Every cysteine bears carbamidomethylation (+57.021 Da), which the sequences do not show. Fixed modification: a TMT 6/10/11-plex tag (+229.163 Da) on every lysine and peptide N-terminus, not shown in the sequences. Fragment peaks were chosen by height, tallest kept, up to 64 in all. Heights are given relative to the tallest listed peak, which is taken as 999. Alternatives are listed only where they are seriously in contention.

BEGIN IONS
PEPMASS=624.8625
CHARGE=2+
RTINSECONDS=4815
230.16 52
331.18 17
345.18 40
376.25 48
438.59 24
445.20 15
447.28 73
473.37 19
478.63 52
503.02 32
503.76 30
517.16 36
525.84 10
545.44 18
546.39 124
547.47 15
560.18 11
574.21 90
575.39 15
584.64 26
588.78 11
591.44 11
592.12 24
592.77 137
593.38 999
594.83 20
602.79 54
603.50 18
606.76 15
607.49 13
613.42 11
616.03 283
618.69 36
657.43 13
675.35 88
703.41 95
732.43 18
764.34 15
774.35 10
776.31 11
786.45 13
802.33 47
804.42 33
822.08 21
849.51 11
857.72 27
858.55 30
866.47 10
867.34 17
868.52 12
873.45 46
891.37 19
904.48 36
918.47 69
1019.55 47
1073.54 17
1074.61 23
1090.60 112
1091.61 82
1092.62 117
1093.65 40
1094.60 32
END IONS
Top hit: TNEEVAK
Estimated probability: 0.99
Competing matches: nothing close
Modifications: only the fixed ones
Molecular formula: C48[13C]8H95N11[15N]2O18
Theoretical neutral mass: 1247.7127 Da
Precursor error: -1.8 ppm
Intensity explained: 29%
Organism: Rattus norvegicus
Precursor neutral mass: 1247.710 Da
Specificity: one end was not made by the enzyme
Order taken from the database: none
Labelled peaks: [(376.25, "y1 +K"), (447.28, "y2 +A"), (546.39, "y3 +V"), (675.35, "y4 +E"), (804.42, "y5 +E"), (918.47, "y6 +N"), (574.21, "b3 +TNE"), (703.41, "b4 +E"), (802.33, "b5 +V"), (873.45, "b6 +A"), (616.03, "p-H2O(2+)"), (547.47, "y3 M+1"), (575.39, "b3 M+1")]

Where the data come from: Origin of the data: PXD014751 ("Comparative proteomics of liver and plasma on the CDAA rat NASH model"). The sample comes from Rattus norvegicus. Sample conditions: strain: Han Wistar (RjHan:WI); time: 12 weeks on diet; diet: CDAA and CSAA animals mixed in one TMT plex. Digest: trypsin. The measurements used Orbitrap Fusion Lumos as the mass spectrometer and CID for fragmentation. Fragment m/z values are accurate only to about 0.5.